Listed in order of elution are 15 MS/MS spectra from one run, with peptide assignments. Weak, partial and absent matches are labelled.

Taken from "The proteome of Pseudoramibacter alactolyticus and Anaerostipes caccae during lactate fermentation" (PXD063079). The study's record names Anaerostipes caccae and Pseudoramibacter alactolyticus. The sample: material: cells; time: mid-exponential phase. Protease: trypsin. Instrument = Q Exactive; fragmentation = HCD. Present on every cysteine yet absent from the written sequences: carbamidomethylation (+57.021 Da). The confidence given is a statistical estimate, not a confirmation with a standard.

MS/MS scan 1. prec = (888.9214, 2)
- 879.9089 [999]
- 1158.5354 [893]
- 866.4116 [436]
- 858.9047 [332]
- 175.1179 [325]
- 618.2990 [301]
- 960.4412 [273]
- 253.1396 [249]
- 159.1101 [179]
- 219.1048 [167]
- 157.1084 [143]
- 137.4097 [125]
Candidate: EFQGRPTPVYHCER picked at isotope +1 (confidence 0.60)
Interpreted peaks: y1-H2O at 157.1084, y1 at 175.1179, b5 at 618.2990, precursor-NH3++ at 879.9089, y7 at 960.4412, y9 at 1158.5354

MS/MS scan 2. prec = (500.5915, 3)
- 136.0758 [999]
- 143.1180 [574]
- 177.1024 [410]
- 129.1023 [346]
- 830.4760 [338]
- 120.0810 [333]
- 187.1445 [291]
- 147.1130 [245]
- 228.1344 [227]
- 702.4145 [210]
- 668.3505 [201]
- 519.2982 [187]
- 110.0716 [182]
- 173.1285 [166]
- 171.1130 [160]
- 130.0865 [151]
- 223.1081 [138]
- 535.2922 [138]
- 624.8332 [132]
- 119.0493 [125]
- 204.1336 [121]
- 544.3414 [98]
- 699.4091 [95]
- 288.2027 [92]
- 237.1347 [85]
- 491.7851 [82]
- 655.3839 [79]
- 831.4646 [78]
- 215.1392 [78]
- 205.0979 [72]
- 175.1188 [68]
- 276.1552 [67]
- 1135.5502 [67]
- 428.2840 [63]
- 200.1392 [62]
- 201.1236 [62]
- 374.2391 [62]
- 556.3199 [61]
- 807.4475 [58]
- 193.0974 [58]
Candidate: YSLNSYREPLEK picked at isotope +1 (confidence 0.90)
Interpreted peaks: y1-H2O at 129.1023, y1-NH3 at 130.0865, immonium Y at 136.0758, y1 at 147.1130, a2 at 223.1081, y2 at 276.1552, y10++ at 624.8332, y11++ at 668.3505

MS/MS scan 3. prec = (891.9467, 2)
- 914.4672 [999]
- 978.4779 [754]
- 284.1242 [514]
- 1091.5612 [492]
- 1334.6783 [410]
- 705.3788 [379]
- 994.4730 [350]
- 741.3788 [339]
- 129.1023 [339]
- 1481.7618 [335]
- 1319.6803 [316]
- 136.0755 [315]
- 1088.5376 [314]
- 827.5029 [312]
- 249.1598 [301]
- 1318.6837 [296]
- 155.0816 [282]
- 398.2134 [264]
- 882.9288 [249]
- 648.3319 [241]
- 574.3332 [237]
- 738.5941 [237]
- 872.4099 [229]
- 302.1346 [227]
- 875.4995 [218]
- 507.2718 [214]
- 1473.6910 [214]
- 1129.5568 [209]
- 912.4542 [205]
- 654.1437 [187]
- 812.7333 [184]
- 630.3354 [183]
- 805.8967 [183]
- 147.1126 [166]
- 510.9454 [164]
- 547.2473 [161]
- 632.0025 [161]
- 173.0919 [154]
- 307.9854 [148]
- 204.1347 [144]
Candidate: none found

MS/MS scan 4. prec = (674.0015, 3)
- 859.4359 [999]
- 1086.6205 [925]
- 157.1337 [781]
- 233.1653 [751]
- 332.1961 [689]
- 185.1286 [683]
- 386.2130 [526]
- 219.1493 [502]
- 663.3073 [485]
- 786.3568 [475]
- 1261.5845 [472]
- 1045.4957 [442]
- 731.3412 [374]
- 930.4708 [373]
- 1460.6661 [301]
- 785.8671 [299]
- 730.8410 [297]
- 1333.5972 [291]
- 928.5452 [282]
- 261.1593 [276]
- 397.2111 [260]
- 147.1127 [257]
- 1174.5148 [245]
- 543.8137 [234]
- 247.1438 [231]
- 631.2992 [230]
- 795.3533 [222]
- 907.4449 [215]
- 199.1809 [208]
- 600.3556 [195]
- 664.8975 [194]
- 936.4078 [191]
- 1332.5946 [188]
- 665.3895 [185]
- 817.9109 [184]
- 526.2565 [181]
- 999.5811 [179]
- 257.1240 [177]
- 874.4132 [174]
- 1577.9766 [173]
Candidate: ALFVQGAASEDAPVHEYSK picked at isotope +1 (confidence 0.98)
Interpreted peaks: y1 at 147.1127, a2 at 157.1337, b2 at 185.1286, internal-FV-CO at 219.1493, internal-LF-CO at 233.1653, internal-FV at 247.1438, internal-QGA at 257.1240, internal-LF at 261.1593, b3 at 332.1961, y3 at 397.2111, y4 at 526.2565, y11++ at 631.2992, y5 at 663.3073, y14++ at 730.8410, y14++ isotope at 731.3412, y15-H2O++ at 785.8671, y15-NH3++ at 786.3568, y7 at 859.4359, y8 at 930.4708, y9 at 1045.4957, y10 at 1174.5148, y11 at 1261.5845, y12 at 1332.5946, y12 isotope at 1333.5972, y14 at 1460.6661

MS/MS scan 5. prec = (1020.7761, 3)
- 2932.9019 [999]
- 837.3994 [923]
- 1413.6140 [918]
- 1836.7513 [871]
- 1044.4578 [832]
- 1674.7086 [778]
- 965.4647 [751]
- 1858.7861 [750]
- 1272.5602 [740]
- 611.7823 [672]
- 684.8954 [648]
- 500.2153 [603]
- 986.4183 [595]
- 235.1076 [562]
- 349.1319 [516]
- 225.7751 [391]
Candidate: SFGHAGDGNLH(ox)IYTCSNDMQEEEFRK picked at isotope +2 (confidence 0.40); or SFGH(ox)AGDGNLHIYTCSNDMQEEEFRK picked at isotope +2 (confidence 0.15)
Interpreted peaks (best match): b2 at 235.1076, b5 at 500.2153, b12++ at 611.7823, y6 at 837.3994, y7 at 965.4647, y14 at 1836.7513

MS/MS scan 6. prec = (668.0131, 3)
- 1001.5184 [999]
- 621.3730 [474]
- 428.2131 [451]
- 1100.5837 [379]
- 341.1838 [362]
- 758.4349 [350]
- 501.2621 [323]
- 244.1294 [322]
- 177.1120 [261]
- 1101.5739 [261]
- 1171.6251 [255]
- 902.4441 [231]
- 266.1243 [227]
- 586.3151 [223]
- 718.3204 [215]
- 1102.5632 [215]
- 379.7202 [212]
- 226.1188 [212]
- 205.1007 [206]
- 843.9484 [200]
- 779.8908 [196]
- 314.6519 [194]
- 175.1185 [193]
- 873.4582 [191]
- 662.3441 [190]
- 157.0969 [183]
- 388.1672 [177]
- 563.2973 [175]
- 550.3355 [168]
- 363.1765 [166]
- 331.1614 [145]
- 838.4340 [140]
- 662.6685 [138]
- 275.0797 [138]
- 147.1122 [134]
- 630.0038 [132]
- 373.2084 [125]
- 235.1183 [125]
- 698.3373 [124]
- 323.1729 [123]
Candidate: N(deam)SLKNCLAVGADHAYLVR (confidence 0.95)
Interpreted peaks: internal-VG at 157.0969, y1 at 175.1185, internal-NC at 275.0797, y6++ at 379.7202, internal-NCL at 388.1672, b9++ at 501.2621, y4 at 550.3355, y11++ at 586.3151, y5 at 621.3730, precursor-NH3+++ at 662.3441, b6 at 718.3204, y6 at 758.4349, y14++ at 779.8908, y15++ at 843.9484, y7 at 873.4582, b8 at 902.4441, b9 at 1001.5184, y10 at 1100.5837, y11 at 1171.6251

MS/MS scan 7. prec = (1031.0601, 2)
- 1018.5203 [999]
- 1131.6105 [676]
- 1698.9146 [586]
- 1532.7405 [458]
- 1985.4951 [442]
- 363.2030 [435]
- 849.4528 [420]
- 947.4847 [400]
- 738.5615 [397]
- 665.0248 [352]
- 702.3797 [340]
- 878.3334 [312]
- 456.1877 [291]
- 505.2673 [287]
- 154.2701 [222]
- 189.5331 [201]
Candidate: KAYPELQVIAGNVATAEGTK picked at isotope +1 (confidence 0.90)
Interpreted peaks: b3 at 363.2030, y5 at 505.2673, b6 at 702.3797, y17++ at 849.4528, y10 at 947.4847, y11 at 1018.5203, y12 at 1131.6105

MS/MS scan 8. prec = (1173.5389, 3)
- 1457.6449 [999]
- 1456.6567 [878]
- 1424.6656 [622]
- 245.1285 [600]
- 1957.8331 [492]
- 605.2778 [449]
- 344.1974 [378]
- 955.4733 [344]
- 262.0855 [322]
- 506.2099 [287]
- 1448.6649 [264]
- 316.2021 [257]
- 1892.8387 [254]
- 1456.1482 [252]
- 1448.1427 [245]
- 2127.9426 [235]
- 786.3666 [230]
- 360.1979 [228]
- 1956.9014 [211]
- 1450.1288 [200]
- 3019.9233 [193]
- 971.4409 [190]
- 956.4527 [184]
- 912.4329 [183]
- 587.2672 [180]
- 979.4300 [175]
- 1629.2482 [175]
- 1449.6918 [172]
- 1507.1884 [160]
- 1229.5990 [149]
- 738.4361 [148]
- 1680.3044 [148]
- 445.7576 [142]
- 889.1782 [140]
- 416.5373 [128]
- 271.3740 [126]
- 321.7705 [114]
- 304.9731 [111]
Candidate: TCPFVPGNASGMAVGLPEGQM(ox)GN(deam)SEVGHLNMGAGR picked at isotope +2 (confidence 0.30); or TCPFVPGNASGMAVGLPEGQM(ox)GNSEVGHLN(deam)MGAGR picked at isotope +2 (confidence 0.15); or TCPFVPGNASGMAVGLPEGQ(deam)M(ox)GNSEVGHLNMGAGR picked at isotope +2 (confidence 0.10)
Interpreted peaks (best match): b2 at 262.0855, internal-PFV at 344.1974, y4 at 360.1979, b4 at 506.2099, b5-H2O at 587.2672, b5 at 605.2778, y9 at 912.4329, y19++ at 979.4300, b29-NH3++ at 1448.1427, b29++ at 1456.6567, y19 at 1957.8331, y21 at 2127.9426

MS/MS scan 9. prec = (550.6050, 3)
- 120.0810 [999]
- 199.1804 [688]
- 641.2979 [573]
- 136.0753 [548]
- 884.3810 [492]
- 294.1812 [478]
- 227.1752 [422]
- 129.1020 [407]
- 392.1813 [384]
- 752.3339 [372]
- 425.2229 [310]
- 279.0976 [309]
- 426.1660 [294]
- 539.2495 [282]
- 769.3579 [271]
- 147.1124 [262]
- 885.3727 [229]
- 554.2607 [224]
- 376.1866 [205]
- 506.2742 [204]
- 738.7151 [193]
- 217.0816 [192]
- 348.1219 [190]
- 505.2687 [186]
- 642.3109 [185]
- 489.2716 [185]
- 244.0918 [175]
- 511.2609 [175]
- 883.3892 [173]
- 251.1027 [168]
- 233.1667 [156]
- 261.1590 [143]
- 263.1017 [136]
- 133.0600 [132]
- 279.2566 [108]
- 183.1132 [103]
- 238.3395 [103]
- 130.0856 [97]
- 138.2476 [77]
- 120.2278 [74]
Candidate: ILYDFLDQSEMFK picked at isotope +1 (confidence 0.99)
Interpreted peaks: immonium F at 120.0810, y1-H2O at 129.1020, y1-NH3 at 130.0856, immonium Y at 136.0753, y1 at 147.1124, a2 at 199.1804, internal-SE at 217.0816, b2 at 227.1752, internal-FL-CO at 233.1667, internal-DQ at 244.0918, internal-YD-CO at 251.1027, internal-FL at 261.1590, internal-DF at 263.1017, internal-YD at 279.0976, y2 at 294.1812, internal-SEM at 348.1219, internal-DFL at 376.1866, internal-LYD at 392.1813, y3 at 425.2229, internal-YDF at 426.1660, b4 at 505.2687, b4 isotope at 506.2742, internal-LYDF at 539.2495, y4 at 554.2607, y5 at 641.2979, y6-NH3 at 752.3339, y6 at 769.3579, y7 at 884.3810

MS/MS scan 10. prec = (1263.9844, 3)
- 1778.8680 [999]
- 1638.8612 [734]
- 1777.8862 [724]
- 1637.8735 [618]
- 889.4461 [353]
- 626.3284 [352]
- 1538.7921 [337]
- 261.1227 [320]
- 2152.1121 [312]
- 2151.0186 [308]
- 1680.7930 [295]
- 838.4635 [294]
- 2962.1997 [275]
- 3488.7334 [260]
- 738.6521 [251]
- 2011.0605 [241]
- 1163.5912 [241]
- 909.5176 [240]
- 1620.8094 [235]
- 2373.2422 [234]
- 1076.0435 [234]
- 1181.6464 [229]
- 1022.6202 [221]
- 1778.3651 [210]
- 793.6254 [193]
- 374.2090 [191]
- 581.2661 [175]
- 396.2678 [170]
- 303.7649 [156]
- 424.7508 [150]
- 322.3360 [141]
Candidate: ETGVHIGFINLSGGVGVPYLPDQEGNDIAVIGEGVHK picked at isotope +2 (confidence 0.60)
Interpreted peaks: internal-PY at 261.1227, internal-PYL at 374.2090, y6 at 626.3284, y8 at 838.4635, y17++ at 889.4461, y9 at 909.5176, y20++ at 1076.0435, b11 at 1181.6464, b16 at 1538.7921, b17-NH3 at 1620.8094, b17 at 1637.8735, y16 at 1680.7930, y17 at 1777.8862, b20 at 2011.0605

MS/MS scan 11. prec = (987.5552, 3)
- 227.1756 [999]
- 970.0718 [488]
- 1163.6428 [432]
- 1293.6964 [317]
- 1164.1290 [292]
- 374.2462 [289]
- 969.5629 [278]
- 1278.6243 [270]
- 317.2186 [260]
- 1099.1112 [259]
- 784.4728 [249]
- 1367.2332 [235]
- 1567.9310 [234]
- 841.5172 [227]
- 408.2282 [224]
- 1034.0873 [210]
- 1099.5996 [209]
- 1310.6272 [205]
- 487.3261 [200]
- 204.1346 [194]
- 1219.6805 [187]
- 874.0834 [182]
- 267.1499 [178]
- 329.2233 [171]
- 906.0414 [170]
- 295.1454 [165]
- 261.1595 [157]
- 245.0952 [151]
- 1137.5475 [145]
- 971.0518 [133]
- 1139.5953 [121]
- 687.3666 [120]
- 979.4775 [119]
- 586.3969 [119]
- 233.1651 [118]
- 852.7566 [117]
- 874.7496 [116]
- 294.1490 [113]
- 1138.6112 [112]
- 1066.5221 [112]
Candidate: ILFFLEEEGAELPAGRPLNLYVGILGK picked at isotope +2 (confidence 0.90)
Interpreted peaks: y2 at 204.1346, b2 at 227.1756, y3 at 317.2186, b3 at 374.2462, internal-LFF at 408.2282, y5 at 487.3261, y6 at 586.3969, y15++ at 784.4728, y19++ at 969.5629, y19++ isotope at 970.0718, y20++ at 1034.0873, y23++ at 1219.6805, b11 at 1278.6243, y15 at 1567.9310

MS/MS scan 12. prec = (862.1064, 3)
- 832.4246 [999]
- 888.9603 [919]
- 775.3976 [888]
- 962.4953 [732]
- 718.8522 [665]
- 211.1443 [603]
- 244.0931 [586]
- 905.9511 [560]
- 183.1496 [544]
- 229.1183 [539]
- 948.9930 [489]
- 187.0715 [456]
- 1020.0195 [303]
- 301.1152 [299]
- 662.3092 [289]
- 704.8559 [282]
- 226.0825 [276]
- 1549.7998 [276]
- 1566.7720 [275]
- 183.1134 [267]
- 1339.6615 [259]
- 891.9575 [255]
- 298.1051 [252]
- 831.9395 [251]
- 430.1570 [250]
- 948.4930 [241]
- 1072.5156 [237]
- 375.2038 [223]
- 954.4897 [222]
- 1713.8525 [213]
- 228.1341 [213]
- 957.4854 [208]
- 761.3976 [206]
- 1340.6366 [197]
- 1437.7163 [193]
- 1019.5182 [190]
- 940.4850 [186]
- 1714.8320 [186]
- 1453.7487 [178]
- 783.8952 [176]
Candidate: LPPYMQNILDHGGLINFLNEGEV picked at isotope +1 (confidence 0.90)
Interpreted peaks: a2 at 183.1496, b2 at 211.1443, internal-GGL at 228.1341, y2-H2O at 229.1183, internal-NEG at 301.1152, internal-INF at 375.2038, internal-NEGE at 430.1570, b13++ at 718.8522, b14++ at 775.3976, b15++ at 831.9395, b16++ at 888.9603, b8 at 957.4854, b17++ at 962.4953, b14 at 1549.7998

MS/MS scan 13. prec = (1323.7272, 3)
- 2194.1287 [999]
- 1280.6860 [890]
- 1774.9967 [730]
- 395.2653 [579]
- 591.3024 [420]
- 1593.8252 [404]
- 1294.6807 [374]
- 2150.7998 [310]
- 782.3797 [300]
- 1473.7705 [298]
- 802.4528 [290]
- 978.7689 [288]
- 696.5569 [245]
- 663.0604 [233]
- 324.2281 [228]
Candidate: SLEGVAPTKNPSVPIIAVPTTAGTAAEVTINYVITDVEK picked at isotope +3 (confidence 0.60)
Interpreted peaks: internal-PII at 324.2281, internal-PIIA at 395.2653, y5 at 591.3024, b16++ at 802.4528, b13 at 1280.6860, y11 at 1294.6807, b15-NH3 at 1473.7705, y14 at 1593.8252

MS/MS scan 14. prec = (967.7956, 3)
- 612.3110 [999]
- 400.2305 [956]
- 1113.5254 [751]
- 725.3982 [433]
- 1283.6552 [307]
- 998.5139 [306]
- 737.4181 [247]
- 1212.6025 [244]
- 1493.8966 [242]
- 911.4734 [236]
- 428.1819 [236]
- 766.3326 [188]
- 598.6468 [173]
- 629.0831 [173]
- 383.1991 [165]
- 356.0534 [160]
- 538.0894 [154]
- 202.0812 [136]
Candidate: PNSEWGDKIM(ox)ELMAAVDSWIPDPQR (confidence 0.40); or PNSEWGDKIMELM(ox)AAVDSWIPDPQR (confidence 0.35); or PNSEW(ox)GDKIMELMAAVDSWIPDPQR (confidence 0.10)
Interpreted peaks (best match): internal-NS at 202.0812, y3-NH3 at 383.1991, y3 at 400.2305, b4 at 428.1819, y5 at 612.3110, y6 at 725.3982, y7 at 911.4734, y8 at 998.5139, y9 at 1113.5254, y10 at 1212.6025, y11 at 1283.6552

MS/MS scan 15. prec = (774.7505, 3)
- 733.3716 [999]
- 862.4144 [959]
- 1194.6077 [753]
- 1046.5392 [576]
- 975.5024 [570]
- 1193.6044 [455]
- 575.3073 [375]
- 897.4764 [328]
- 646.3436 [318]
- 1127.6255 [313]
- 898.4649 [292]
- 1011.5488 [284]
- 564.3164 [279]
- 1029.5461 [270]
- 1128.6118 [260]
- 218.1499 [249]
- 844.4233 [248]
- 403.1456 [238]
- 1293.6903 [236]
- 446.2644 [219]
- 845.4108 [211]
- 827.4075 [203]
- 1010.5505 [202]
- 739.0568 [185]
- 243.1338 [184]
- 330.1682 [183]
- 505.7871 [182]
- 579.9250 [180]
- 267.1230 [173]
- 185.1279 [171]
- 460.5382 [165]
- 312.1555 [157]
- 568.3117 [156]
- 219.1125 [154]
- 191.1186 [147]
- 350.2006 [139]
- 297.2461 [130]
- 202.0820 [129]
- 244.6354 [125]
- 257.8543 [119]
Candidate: LASNSLLESLVFALESAEDIAK picked at isotope +2 (confidence 0.90)
Interpreted peaks: b2 at 185.1279, internal-FA-CO at 191.1186, internal-SN at 202.0820, y2 at 218.1499, internal-FA at 219.1125, internal-LE at 243.1338, internal-LES-H2O at 312.1555, internal-LES at 330.1682, internal-SAED at 403.1456, y4 at 446.2644, b6-H2O at 568.3117, y5 at 575.3073, y6 at 646.3436, y7 at 733.3716, y8 at 862.4144, b9-H2O at 897.4764, b9-NH3 at 898.4649, y9 at 975.5024, b10-H2O at 1010.5505, b10-NH3 at 1011.5488, y10 at 1046.5392, b11 at 1127.6255, y11 at 1193.6044, y11 isotope at 1194.6077